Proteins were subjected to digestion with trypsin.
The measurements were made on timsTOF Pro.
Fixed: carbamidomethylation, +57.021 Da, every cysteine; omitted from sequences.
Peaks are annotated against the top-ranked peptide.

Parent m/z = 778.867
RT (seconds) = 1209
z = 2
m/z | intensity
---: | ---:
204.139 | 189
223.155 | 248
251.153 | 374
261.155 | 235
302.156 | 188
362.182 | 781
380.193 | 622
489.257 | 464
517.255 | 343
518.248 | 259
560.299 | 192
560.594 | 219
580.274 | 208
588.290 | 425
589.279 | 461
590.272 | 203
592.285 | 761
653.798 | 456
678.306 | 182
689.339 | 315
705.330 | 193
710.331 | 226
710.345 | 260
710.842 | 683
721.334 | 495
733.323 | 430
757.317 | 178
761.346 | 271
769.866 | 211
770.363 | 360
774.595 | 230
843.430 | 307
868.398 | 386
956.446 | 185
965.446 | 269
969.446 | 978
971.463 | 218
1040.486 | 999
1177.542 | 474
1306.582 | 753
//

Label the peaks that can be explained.
223.155 → a2
251.153 → b2
362.182 → b3-H2O
380.193 → b3
489.257 → a4
517.255 → b4
580.274 → y11-H2O^2
588.290 → b5
589.279 → y11^2
592.285 → y6
653.798 → y12^2
689.339 → b6
710.331 → y13^2
721.334 → y7
769.866 → p-H2O^2
770.363 → p-NH3^2
868.398 → y8
965.446 → b8
969.446 → y9
1040.486 → y10
1177.542 → y11
1306.582 → y12

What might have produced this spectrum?
HLEHATFESGMAAR 0.99